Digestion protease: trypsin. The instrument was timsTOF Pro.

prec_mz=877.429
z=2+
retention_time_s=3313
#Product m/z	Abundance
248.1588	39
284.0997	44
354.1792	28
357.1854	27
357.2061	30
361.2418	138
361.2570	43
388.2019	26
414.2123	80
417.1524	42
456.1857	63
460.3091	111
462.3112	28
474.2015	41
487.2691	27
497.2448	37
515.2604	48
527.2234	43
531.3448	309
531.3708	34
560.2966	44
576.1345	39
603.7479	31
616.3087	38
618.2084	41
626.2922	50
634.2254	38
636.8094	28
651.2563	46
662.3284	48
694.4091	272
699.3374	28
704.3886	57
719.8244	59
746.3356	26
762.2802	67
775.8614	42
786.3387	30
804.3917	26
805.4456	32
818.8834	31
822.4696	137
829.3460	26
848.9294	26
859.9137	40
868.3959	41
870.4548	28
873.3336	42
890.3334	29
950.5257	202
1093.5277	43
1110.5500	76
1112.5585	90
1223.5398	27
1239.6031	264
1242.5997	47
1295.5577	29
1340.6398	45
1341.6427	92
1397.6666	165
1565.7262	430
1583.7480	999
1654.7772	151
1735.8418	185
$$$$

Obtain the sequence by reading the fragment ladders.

Taking the precursor at m/z 877.429 with its charge of 2+, we get a neutral mass of 1752.843 Da.

Stepping through the y ions from the C-terminus, beginning from water plus a proton (19.018):
y2 248.1588: +229.1410 = maybe K + T; order not shown
y3 361.2418: +113.0830 = L/I
y4 460.3091: +99.0673 = V
y5 531.3448: +71.0357 = A
y6 694.4091: +163.0643 = Y
y7 822.4696: +128.0605 = Q
y8 950.5257: +128.0561 = Q
y9 1110.5500: +160.0243 = C(+57.02)
y10 1239.6031: +129.0531 = E
y11 1340.6398: +101.0367 = T
y12 1397.6666: +57.0268 = G
y13 1583.7480: +186.0814 = W
y14 1654.7772: +71.0292 = A
Difference between MH+ and the last y ion: 99.07 = V

Starting from a proton (1.007), the b series reads from the N-terminus:
b ion 357.1854: +356.1781 = a gap that this step does not resolve
b ion 414.2123: +57.0269 = G
b ion 515.2604: +101.0481 = T

These steps get as far as VAWGTEC(+57.02)QQYAVL[gap 229.1410], leaving the gaps open. I and L are not distinguished.

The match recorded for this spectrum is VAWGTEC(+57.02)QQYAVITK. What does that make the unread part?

229.1410: TK, 229.143 by calculation
The whole peptide comes to 1752.851 Da, against 1752.843 measured.

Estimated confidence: 0.99
Peak identities: 248.1588 y2 +TK | 361.2418 y3 +I | 460.3091 y4 +V | 531.3448 y5 +A | 694.4091 y6 +Y | 822.4696 y7 +Q | 950.5257 y8 +Q | 1110.5500 y9 +C(+57.02) | 1239.6031 y10 +E | 1340.6398 y11 +T | 1397.6666 y12 +G | 699.3374 y12²⁺ | 1583.7480 y13 +W | 1654.7772 y14 +A | 357.1854 b3 +VAW | 414.2123 b4 +G | 515.2604 b5 +T | 805.4456 y7-NH3 | 1093.5277 y9-NH3 | 1565.7262 y13-H2O | 818.8834 y14-H2O²⁺ | 497.2448 b5-H2O | 626.2922 b6-H2O | 417.1524 int C(+57.02)QQ